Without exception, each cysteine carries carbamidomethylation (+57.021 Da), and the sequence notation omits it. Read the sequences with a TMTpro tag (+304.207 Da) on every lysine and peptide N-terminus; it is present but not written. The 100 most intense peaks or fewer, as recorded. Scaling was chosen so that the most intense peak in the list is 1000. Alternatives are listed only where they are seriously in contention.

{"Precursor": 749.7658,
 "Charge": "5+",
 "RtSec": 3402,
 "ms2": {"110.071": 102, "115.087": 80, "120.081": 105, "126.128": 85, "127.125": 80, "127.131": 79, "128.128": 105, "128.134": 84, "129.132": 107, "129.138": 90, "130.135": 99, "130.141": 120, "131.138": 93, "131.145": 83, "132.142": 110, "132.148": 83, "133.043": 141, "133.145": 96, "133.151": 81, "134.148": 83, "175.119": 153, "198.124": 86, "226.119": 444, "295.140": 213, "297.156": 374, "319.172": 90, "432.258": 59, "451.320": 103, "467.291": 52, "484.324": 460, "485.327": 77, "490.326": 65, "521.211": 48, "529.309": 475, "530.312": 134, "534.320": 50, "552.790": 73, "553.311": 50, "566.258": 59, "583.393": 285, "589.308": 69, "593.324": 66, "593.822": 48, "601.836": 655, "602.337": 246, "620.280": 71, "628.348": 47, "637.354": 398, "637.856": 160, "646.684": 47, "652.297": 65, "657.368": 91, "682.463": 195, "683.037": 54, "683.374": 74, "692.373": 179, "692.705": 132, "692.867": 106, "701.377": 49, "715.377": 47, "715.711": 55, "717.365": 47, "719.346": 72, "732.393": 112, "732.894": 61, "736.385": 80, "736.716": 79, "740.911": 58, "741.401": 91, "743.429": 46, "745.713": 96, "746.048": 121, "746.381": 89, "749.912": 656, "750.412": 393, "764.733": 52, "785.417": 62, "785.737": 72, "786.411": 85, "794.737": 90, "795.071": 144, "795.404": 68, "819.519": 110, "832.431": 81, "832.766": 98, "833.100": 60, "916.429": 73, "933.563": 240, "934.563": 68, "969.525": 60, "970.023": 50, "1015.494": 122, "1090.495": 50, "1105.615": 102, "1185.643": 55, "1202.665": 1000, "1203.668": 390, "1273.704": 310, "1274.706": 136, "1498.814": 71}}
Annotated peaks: 175.119 y1 | 319.172 y3 | 432.258 y4 | 529.309 y5 | 657.368 y6 | 786.411 y7 | 1090.495 y10 | 490.326 b3^2 | 743.429 b8^2 | 969.525 b11^2 | 646.684 b11^3 | 692.373 b12^3 | 745.713 b13^3 | 794.737 b14^3 | 832.431 b15^3 | 110.071 imm H | 120.081 imm F | 133.043 imm C(cam) | 126.128 tag reporter | 127.125 tag reporter | 127.131 tag reporter | 128.128 tag reporter | 128.134 tag reporter | 129.132 tag reporter | 129.138 tag reporter | 130.135 tag reporter | 130.141 tag reporter | 131.138 tag reporter | 131.145 tag reporter | 132.142 tag reporter | 132.148 tag reporter | 133.145 tag reporter | 133.151 tag reporter | 134.148 tag reporter | 530.312 y5 13C | 692.705 b12^3 13C | 746.048 b13^3 13C | 746.381 b13^3 13C2 | 795.071 b14^3 13C | 795.404 b14^3 13C2 | 832.766 b15^3 13C | 833.100 b15^3 13C2 | 970.023 b11^2 13C
Hits:
  KLEYGGQTWHEHCFLCSGCEQPLGSR | 98%
Mods: only the fixed ones
Monoisotopic mass: 3743.7892 Da
Mass error: +0.9 ppm
Share of listed intensity explained: 32%
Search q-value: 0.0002
Neutral mass: 3743.793 Da
Order not fixed by the main ion series: K1-E3, Y4-T8, W9-E11, S17-C19, G24-S25

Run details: Organism: Homo sapiens. Conditions of this sample: strain: HEC-50B; material: cells; time: 12 days culture; extract: phosphopeptides (Fe-NTA enrichment); mixed conditions: wild type and MAPK14 knockout, 2D monolayer and 3D spheroid; fraction: 3. The peptides come from proteins digested with trypsin. Instrument = Orbitrap Exploris 480; fragmentation = HCD.